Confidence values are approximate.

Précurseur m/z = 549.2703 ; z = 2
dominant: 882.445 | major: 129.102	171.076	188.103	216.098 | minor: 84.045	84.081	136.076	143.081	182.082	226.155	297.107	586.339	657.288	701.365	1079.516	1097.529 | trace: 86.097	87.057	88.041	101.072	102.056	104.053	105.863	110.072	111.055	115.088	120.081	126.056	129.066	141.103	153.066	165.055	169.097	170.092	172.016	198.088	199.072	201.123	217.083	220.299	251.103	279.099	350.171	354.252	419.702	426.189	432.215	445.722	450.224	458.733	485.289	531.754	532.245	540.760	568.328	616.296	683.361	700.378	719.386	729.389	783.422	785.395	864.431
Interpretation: NTPKKMTDY
Assignment confidence: 0.99
Also possible: none found
Molecular formula: C47H76N12O16S; Matched intensity: 66%; Cleavages seen: 6 of 8; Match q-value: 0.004; From protein: 26S proteasome non-ATPase regulatory subunit 8 (PSMD8, P48556); Protein positions: 294-302; Taxon: Homo sapiens; Measured neutral mass: 1096.526 Da
Explained peaks: 882.445 is y_7, 188.103 is a_2, 216.098 is b_2, 84.081 is imm(K-NH3), 701.365 is internal PKKMTD, 182.082 is y_1, 136.076 is imm(Y), 226.155 is internal PK, 657.288 is y_5, 297.107 is y_2, 1097.529 is parent, 586.339 is internal PKKMT, 785.395 is y_6, 485.289 is internal PKKM, 217.083 is internal TD, 87.057 is a_1, 864.431 is y_7-H2O, 199.072 is b_2-NH3, 354.252 is internal PKK, 88.041 is imm(D), 683.361 is b_6-NH3, 458.733 is b_8++, 450.224 is b_8-NH3++, 198.088 is b_2-H2O, 540.760 is parent-NH3++, 700.378 is b_6, 279.099 is y_2-H2O, 783.422 is b_7-H2O, 104.053 is imm(M)

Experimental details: Sample source (organism): Homo sapiens. Sample conditions: extract: MHC class I immunoprecipitated peptides. The peptides were measured without protease digestion. Analysis was carried out on orbitrap.